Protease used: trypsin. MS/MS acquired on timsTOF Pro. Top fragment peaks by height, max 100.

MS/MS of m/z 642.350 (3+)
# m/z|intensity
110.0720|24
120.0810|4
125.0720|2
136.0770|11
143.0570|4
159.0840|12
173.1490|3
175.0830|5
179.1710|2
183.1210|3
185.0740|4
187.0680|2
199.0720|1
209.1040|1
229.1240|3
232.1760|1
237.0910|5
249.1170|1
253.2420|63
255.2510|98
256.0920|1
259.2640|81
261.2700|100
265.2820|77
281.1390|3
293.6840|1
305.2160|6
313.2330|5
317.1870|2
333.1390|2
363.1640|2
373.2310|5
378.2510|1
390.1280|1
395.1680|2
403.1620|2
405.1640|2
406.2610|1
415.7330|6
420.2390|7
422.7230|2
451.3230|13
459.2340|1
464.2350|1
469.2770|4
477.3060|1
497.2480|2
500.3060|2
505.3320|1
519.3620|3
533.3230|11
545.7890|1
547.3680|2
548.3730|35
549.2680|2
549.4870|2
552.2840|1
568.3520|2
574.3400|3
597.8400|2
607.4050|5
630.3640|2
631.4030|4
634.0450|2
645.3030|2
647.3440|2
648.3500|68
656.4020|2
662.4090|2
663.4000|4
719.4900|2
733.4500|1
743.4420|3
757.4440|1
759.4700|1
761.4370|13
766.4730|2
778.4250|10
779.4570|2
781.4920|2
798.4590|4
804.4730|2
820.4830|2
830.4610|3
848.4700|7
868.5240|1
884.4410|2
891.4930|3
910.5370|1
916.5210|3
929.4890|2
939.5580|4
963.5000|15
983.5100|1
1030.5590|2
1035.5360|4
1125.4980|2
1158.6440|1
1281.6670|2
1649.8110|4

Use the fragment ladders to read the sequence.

Precursor m/z 642.350, charge 3+, neutral mass 1924.028 Da.

From a start of water plus a proton (19.018), the y ions read from the C-terminal end:
y1 451.3230: +432.3052 = K(+304.21)
y2 548.3730: +97.0500 = P
y3 663.4000: +115.0270 = D
y4 778.4250: +115.0250 = D
y5 891.4930: +113.0680 = L/I
Gap between the last y ion and the whole peptide (MH+): 1033.54 = a gap of unknown composition

b ladder (N-terminus first), start = proton (1.007):
b1 420.2390: +419.2317 = D with the terminal +304.21
b2 533.3230: +113.0840 = L/I
b3 648.3500: +115.0270 = D
b4 761.4370: +113.0870 = L/I
b5 848.4700: +87.0330 = S
b6 963.5000: +115.0300 = D

Across the two ladders, b 963.5000 to the complement of y 891.4930: 71.05 = A

Peptide matched to the spectrum: [TMTpro]-DLDLSDALDDPK[TMTpro], computed mass 1924.029 Da. The mass differences alone cannot distinguish L from I.

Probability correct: 0.99
Peak identities: intact tag at 305.2160, b1 at 420.2390, y1 at 451.3230, a2 at 505.3320, b2 at 533.3230, y2 at 548.3730, b3 at 648.3500, y3 at 663.4000, b4 at 761.4370, y4 at 778.4250, b5-H2O at 830.4610, b5 at 848.4700, y5 at 891.4930, b6 at 963.5000